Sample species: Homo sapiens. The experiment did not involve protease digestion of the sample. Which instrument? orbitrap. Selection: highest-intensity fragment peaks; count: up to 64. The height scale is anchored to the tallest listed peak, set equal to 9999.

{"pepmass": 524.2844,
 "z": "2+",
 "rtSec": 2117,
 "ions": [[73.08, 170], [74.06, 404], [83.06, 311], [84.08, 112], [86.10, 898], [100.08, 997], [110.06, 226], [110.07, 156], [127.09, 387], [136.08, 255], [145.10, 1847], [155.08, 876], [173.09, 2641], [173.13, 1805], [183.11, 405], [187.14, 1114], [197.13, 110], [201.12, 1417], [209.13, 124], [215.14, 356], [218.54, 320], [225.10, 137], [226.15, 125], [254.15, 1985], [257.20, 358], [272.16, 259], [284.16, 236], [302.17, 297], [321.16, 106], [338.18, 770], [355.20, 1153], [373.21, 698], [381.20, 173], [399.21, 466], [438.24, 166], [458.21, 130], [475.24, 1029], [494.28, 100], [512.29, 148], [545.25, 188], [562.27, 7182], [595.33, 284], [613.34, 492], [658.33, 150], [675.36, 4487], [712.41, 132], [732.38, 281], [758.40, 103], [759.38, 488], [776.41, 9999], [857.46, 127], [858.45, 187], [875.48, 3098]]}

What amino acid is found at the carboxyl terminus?
Tyrosine, i.e. Y.

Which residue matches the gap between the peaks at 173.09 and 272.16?
Difference 99.07, in line with valine (V) (residue mass 99.07).

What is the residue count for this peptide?
9 residues.

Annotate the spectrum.
74.06 Imm-T, 86.10 Imm-L/I, 110.07 Imm-H, 136.08 Imm-Y, 145.10 a2, 155.08 b2-H2O, 173.09 b2, 173.13 internal TV-CO, 183.11 internal TV-H2O, 187.14 internal TI-CO, 197.13 internal TI-H2O, 201.12 internal TV, 215.14 internal TI, 225.10 internal SH, 254.15 b3-H2O, 272.16 b3, 284.16 internal TVT-H2O, 302.17 internal TVT, 321.16 y2-NH3, 338.18 y2, 355.20 b4-H2O, 373.21 b4, 381.20 internal SHR, 438.24 y7 2+, 458.21 y3-NH3, 475.24 y3, 494.28 internal ISHR, 545.25 y4-NH3, 562.27 y4, 658.33 y5-NH3, 675.36 y5, 758.40 y6-H2O, 759.38 y6-NH3, 776.41 y6, 857.46 y7-H2O, 858.45 y7-NH3, 875.48 y7

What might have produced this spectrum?
ATVTISHRY
Chance of being right: 99%